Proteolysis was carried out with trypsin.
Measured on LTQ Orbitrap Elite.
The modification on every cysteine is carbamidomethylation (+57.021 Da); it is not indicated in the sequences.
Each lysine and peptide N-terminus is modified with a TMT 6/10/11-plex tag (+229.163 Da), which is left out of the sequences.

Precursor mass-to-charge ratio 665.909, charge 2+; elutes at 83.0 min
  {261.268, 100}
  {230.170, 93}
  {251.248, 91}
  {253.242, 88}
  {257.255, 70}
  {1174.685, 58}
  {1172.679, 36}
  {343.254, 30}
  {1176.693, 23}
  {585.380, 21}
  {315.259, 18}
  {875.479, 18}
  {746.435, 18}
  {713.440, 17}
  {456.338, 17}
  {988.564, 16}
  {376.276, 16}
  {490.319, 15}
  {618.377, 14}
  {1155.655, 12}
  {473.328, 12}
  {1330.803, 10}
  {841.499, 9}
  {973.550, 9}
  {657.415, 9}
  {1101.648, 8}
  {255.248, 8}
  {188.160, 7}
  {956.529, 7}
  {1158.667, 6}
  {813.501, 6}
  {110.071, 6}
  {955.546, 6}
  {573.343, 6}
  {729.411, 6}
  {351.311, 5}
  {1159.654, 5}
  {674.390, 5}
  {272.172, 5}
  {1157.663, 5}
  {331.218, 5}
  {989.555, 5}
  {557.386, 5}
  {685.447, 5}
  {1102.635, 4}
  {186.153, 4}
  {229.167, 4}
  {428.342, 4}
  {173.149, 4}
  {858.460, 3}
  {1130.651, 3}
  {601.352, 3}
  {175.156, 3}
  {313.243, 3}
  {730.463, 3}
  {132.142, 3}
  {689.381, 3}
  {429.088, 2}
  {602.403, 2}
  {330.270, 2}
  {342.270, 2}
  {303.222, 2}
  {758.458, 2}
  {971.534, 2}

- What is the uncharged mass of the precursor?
  A neutral mass of 1329.803 Da follows from (m/z − 1.00728) × 2.

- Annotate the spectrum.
  376.28 -> y1, 490.32 -> y2, 618.38 -> y3, 746.44 -> y4, 875.48 -> y5, 988.56 -> y6, 343.25 -> b1, 456.34 -> b2, 585.38 -> b3, 713.44 -> b4, 841.50 -> b5, 955.55 -> b6, 601.35 -> y3-NH3, 729.41 -> y4-NH3, 971.53 -> y6-NH3, 315.26 -> a1, 428.34 -> a2, 557.39 -> a3, 685.45 -> a4, 813.50 -> a5, 1330.80 -> precursor, 230.17 -> cleaved tag

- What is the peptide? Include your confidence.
  LLEQQNK, probability 99%

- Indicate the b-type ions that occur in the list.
  b1, b2, b3, b4, b5 and b6.

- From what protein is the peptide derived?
  MADS-box transcription enhancer factor 2A (MGAL_10B044649, A0A8B6FEN9), residues 364 to 370.